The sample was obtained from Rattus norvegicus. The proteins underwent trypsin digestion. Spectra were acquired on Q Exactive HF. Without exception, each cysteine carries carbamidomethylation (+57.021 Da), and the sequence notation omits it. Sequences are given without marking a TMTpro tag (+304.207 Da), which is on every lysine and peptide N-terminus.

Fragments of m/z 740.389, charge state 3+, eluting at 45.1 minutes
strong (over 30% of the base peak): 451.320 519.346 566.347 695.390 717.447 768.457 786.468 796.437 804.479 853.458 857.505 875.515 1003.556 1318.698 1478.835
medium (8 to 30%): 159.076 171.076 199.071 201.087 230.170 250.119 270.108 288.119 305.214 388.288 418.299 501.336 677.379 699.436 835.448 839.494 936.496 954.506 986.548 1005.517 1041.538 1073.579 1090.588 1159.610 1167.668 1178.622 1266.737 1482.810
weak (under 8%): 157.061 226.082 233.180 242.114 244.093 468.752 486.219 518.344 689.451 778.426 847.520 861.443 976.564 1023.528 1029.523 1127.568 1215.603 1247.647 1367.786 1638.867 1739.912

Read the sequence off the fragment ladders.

Precursor m/z = 740.389, charge = 3+, neutral mass = 2218.145 Da.

y ions in order from the C-terminus, measured from water plus a proton (19.018):
y1 451.320: +432.302 = K(+304.21)
y2 566.347: +115.027 = D
y3 695.390: +129.043 = E
y4 796.437: +101.047 = T
y5 853.458: +57.021 = G
y6 954.506: +101.048 = T
y7 1041.538: +87.032 = S
y9 1215.603: +174.065 = perhaps S + S
Remainder from the last y ion to MH+: 1003.55 = a gap, left open

The b series goes from the N-terminus, and its starting value is a proton (1.007):
b1 418.299: +417.292 = L/I with the terminal +304.21
b2 519.346: +101.047 = T
b4 717.447: +198.101 = tentatively P + T, order unknown
b5 804.479: +87.032 = S
b6 875.515: +71.036 = A
b(n) 1178.622: +303.107 = a gap, left open

From b 875.515, y 1215.603 and the neutral mass: 129.04 = E

From these steps alone: LT[198.101 Da]SAE[174.065 Da]STGTEDK. L stands for leucine or isoleucine, which have the same mass.

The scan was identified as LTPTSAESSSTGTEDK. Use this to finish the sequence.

- PT: calculated 198.100, observed 198.101
- SS: calculated 174.064, observed 174.065
Its calculated mass is 2218.146 Da, and the precursor gives 2218.145.

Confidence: almost certain
Interpreted peaks:
mz,ion
451.320,y1
566.347,y2
695.390,y3
796.437,y4
853.458,y5
954.506,y6
1041.538,y7
1215.603,y9
418.299,b1
519.346,b2
717.447,b4
804.479,b5
875.515,b6
1178.622,b9
677.379,y3-H2O
778.426,y4-H2O
835.448,y5-H2O
936.496,y6-H2O
468.752,y6-H2O²⁺
1023.528,y7-H2O
501.336,b2-H2O
699.436,b4-H2O
786.468,b5-H2O
857.505,b6-H2O
986.548,b7-H2O
1073.579,b8-H2O
1247.647,b10-H2O
689.451,a4
847.520,a6
159.076,int(SA)
201.087,int(AE)
270.108,int(SAE-H2O)
288.119,int(SAE)
486.219,int(PTSAE)
305.214,whole tag